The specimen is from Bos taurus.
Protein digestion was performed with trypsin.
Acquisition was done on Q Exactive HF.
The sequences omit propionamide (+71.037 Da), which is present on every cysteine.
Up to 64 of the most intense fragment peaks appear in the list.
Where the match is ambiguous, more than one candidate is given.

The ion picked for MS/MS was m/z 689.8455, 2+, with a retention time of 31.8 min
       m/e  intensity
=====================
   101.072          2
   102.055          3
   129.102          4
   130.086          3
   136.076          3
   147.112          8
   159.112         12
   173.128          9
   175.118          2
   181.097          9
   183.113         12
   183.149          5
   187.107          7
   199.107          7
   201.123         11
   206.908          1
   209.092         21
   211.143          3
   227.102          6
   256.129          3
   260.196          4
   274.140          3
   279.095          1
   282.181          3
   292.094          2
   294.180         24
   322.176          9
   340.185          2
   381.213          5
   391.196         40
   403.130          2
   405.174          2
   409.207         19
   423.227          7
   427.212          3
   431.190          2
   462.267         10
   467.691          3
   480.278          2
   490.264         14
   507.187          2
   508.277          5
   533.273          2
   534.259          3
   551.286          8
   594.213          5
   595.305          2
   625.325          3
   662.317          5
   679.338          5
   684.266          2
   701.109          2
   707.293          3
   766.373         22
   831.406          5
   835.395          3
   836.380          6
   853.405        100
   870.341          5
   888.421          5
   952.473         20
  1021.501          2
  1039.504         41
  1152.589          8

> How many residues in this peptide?
A total of 12 residues.

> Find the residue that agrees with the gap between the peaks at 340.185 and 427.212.
Spacing 87.027 -> serine (S), residue mass 87.032.

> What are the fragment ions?
853.405 y7, 1039.504 y9, 766.373 y6, 209.092 b2-H2O, 952.473 y8, 409.207 b4-H2O, 159.112 int(SV-CO), 183.113 int(IS-H2O), 201.123 int(IS), 173.128 int(IS-CO), 322.176 b3-H2O, 147.112 y1, 1152.589 y10, 551.286 y4, 199.107 a2, 423.227 y3, 187.107 int(SV), 227.102 b2, 836.380 y7-NH3, 679.338 y5, 662.317 y5-NH3, 508.277 b5-H2O, 183.149 int(PI-CO), 260.196 y2, 129.102 y1-H2O, 534.259 y4-NH3, 625.325 y11++, 835.395 y7-H2O, 427.212 b4, 256.129 int(SVS-H2O), 102.055 a1, 274.140 int(SVS), 130.086 y1-NH3, 211.143 int(PI), 1021.501 y9-H2O, 340.185 b3, 507.187 int(SQQM(diox)), 595.305 b6-H2O, 533.273 y4-H2O, 431.190 int(SSQQ), 101.072 Q immonium, 292.094 int(QM(diox))

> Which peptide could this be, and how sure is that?
EPISVSSQQM(diox)LK
Certainty: very likely
Competing matches: n/a

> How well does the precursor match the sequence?
Referenced to the computed m/z of 689.8478, the error is -3.3 ppm.

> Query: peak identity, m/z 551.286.
m/z 551.286 is y4: the last 4 residues (QMLK), charge 1+.

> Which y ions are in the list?
y1, y2, y3, y4, y5, y6, y7, y8, y9, y10 and y11.